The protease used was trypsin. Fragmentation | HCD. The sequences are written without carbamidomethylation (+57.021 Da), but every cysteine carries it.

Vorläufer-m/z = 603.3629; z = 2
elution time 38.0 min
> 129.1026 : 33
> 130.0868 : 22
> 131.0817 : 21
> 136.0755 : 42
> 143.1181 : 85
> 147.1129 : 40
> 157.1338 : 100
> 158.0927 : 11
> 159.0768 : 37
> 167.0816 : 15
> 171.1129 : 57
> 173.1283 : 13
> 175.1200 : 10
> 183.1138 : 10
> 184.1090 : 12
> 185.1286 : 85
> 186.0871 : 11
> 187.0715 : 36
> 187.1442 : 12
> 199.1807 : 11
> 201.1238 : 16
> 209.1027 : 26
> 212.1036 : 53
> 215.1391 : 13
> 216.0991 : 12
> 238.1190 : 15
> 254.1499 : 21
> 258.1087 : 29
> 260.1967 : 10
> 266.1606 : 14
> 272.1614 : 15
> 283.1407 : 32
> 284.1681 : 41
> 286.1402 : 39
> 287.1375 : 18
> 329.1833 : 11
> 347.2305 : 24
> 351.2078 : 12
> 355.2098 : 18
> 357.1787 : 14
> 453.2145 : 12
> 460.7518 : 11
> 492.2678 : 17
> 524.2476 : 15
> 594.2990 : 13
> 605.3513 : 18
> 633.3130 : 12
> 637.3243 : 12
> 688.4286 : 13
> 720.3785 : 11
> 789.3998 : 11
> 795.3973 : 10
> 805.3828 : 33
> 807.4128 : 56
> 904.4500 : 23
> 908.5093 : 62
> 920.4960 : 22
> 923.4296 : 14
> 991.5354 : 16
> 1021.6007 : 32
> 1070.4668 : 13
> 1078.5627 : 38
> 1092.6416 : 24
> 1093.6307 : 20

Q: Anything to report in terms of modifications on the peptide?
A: The answer is no.

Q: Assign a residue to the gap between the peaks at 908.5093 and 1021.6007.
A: Observed difference: 113.0914. Matching residue: leucine or isoleucine (L/I). Residue mass: 113.0841.

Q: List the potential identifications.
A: IALGYDLISLK (high)

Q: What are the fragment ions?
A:
| m/z | ion |
|---|---|
| 147.1129 | y_1 |
| 260.1967 | y_2 |
| 347.2305 | y_3 |
| 688.4286 | y_6 |
| 908.5093 | y_8 |
| 1021.6007 | y_9 |
| 1092.6416 | y_10 |
| 185.1286 | b_2 |
| 633.3130 | b_6 |
| 129.1026 | y_1-H2O |
| 130.0868 | y_1-NH3 |
| 157.1338 | a_2 |
| 136.0755 | immonium Y |
Looks chimeric with: VADALTNAVAHVDDM[Oxidation]PNALSALSDLHAHK (5+), giving b_2 171.1129, b_3 286.1402, y_3 355.2098, b_4 357.1787, y_4 492.2678, y_5 605.3513, y_6 720.3785, y_7 807.4128, y_8 920.4960, y_9 991.5354, y_10 1078.5627